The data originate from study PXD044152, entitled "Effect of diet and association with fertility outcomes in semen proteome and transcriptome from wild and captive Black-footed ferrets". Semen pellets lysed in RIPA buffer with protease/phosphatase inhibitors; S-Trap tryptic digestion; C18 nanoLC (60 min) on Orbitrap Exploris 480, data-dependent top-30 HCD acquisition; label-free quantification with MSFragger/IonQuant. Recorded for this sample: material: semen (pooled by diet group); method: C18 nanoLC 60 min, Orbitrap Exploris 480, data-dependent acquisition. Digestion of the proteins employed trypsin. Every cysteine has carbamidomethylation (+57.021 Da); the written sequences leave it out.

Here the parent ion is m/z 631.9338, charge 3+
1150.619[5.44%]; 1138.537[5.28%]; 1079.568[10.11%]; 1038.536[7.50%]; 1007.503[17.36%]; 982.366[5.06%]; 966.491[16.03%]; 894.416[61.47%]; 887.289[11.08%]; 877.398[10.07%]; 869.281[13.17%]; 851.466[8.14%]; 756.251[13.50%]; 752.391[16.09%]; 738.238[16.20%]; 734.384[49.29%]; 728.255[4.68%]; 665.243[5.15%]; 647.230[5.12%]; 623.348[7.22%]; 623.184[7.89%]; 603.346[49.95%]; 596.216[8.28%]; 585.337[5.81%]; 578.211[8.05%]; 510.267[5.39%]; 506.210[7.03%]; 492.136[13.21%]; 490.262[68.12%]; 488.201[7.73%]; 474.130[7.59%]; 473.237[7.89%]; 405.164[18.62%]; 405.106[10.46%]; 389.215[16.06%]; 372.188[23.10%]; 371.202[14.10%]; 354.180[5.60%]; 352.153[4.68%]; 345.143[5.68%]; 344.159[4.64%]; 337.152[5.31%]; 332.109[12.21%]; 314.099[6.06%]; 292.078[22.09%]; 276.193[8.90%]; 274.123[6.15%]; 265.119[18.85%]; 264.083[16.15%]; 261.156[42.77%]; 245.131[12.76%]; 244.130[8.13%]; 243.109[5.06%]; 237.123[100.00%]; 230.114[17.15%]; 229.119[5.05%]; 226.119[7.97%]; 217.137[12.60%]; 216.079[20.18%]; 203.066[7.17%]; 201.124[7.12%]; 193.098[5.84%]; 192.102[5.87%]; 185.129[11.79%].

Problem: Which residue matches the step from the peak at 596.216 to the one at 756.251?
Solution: The gap equals 160.035 and corresponds to cysteine (C) with carbamidomethylation, which has a residue mass of 160.031.

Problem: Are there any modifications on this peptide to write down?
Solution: Yes. Modification list: deamidation on N4.

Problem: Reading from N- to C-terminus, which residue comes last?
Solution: Lysine, K.

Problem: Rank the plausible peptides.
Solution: TYSN[Deamidated]ECMLCMLTQNK
How sure: 0.95
Close rivals: none

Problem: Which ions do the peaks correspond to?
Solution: 203.07 -> int(SN[Deamidated]) | 217.14 -> int(ML-CO) | 230.11 -> int(TQ) | 237.12 -> a_2 | 243.11 -> int(QN) | 244.13 -> y_2-NH3 | 245.13 -> int(ML) | 261.16 -> y_2 | 264.08 -> int(CM-CO) | 265.12 -> b_2 | 274.12 -> int(LC) | 292.08 -> int(CM) | 314.10 -> int(SN[Deamidated]E-H2O) | 332.11 -> int(SN[Deamidated]E) | 344.16 -> int(TQN) | 352.15 -> b_3 | 371.20 -> y_3-H2O | 372.19 -> y_3-NH3 | 389.22 -> y_3 | 405.11 -> int(N[Deamidated]EC) | 405.16 -> int(CML) | 473.24 -> y_4-NH3 | 490.26 -> y_4 | 492.14 -> int(SN[Deamidated]EC) | 506.21 -> int(CMLT) | 578.21 -> b_5-H2O | 585.34 -> y_5-H2O | 596.22 -> b_5 | 603.35 -> y_5 | 728.26 -> a_6 | 734.38 -> y_6 | 738.24 -> b_6-H2O | 756.25 -> b_6 | 869.28 -> b_7-H2O | 877.40 -> y_7-NH3 | 887.29 -> b_7 | 894.42 -> y_7 | 982.37 -> b_8-H2O | 1007.50 -> y_8 | 1138.54 -> y_9

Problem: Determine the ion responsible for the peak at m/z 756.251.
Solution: Ion b_6 is the peak at m/z 756.251: the first 6 residues (TYSNEC), charge 1+.

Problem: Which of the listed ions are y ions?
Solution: y2, y3, y4, y5, y6, y7, y8 and y9.

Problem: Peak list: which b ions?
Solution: b2, b3, b5, b6 and b7.